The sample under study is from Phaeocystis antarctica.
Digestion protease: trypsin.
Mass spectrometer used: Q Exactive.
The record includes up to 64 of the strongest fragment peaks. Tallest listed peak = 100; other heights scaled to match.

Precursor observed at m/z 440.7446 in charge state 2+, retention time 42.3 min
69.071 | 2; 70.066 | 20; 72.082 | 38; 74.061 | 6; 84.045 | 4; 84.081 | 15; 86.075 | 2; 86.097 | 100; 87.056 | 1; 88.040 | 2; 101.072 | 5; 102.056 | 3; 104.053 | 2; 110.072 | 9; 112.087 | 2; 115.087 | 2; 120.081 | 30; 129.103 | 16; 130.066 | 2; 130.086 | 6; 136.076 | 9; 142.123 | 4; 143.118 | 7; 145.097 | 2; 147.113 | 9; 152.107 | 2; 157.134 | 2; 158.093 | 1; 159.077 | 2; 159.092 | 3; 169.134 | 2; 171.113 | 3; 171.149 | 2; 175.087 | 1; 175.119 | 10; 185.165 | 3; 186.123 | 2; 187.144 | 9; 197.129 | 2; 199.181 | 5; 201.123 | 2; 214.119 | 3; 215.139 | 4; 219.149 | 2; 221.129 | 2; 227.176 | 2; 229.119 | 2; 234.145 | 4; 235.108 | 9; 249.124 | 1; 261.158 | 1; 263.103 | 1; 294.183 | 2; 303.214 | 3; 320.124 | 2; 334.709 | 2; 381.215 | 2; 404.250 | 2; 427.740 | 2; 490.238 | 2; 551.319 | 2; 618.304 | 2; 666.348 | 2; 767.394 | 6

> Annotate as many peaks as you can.
74.06  T immonium
84.08  K-17 immonium
86.10  L/I immonium
88.04  D immonium
120.08  F immonium
129.10  y1-18
130.09  y1-17
143.12  internal GL-28
147.11  y1
171.11  internal GL
187.14  a2
197.13  b2-18
201.12  internal LS
215.14  b2
234.15  y2
235.11  internal DF-28
263.10  internal DF
320.12  internal DFG
404.25  y4
551.32  y5
666.35  y6
767.39  y7

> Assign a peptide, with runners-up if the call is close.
{"ITDFGLSK": "99%"}

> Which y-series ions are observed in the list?
y1, y2, y4, y5, y6 and y7.

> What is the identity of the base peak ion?
Ion L/I immonium is the peak at m/z 86.097: the immonium ion of leucine or isoleucine.

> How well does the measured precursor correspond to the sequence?
Taking 440.7424 as the calculated m/z, the error equals +5.1 ppm.

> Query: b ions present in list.
b2.